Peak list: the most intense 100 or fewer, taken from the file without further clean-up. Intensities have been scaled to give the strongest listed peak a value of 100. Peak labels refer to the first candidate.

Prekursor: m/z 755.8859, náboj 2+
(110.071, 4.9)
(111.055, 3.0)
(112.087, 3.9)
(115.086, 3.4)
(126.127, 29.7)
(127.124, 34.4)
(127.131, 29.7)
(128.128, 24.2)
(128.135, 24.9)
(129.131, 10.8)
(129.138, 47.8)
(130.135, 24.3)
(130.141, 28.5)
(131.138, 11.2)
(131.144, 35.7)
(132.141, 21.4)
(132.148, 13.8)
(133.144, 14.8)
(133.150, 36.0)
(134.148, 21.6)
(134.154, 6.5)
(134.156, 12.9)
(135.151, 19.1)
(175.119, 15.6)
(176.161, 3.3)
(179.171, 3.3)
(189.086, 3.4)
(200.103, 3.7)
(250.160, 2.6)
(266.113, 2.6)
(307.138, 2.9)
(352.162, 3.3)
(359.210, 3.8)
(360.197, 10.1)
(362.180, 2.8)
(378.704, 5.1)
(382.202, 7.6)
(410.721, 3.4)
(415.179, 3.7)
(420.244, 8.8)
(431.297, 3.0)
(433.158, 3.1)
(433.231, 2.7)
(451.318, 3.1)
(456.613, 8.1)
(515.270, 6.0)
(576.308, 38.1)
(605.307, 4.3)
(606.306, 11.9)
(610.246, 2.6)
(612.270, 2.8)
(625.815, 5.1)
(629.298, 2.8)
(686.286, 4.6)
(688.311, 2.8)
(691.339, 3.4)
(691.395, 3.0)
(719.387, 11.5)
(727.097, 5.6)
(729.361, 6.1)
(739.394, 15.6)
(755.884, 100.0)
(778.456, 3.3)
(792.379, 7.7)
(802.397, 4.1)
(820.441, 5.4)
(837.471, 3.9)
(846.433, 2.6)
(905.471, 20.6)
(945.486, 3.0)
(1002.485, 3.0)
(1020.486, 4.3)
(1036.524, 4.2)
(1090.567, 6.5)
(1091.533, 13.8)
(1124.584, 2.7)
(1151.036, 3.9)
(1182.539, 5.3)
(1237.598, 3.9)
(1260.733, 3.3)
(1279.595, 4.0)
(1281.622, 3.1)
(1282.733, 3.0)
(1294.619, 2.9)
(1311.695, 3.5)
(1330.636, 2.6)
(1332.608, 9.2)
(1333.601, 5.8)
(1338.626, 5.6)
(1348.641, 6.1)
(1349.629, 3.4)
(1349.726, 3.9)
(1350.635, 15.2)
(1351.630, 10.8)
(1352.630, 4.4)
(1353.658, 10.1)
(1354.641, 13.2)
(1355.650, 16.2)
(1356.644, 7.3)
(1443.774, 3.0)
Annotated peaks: imm(R-NH3) 112.087, reporter 126.127, reporter 127.124, reporter 127.131, reporter 128.128, reporter 128.135, reporter 129.131, reporter 129.138, reporter 130.135, reporter 130.141, reporter 131.138, reporter 131.144, reporter 132.141, reporter 132.148, reporter 133.144, reporter 133.150, reporter 134.148, reporter 134.154, reporter 134.156, reporter 135.151, y1 175.119, b1 420.244, y5 576.308, b3 606.306, y6 691.339, a4 691.395, b4 719.387, p++ 755.884, y7 792.379, b5 820.441, y8 905.471, y9-H2O 1002.485, y9 1020.486, b7 1036.524, y10 1091.533
Possible peptides:
1) (tmtpro)-DADLTDTAQTR (99%)
Calculated mass: 1509.7596 Da
Precursor mass error: -1.5 ppm
Neutral mass: 1509.757 Da

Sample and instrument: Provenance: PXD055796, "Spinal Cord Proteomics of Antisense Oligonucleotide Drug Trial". The biological source of the sample is Homo sapiens. Sample details: run type: fraction series; material: spinal cord tissue; extract: high-pH reversed-phase peptide fraction; fraction: 23. The proteins had been digested by trypsin. The mass spectrometer used was Orbitrap Astral, with HCD as the fragmentation method.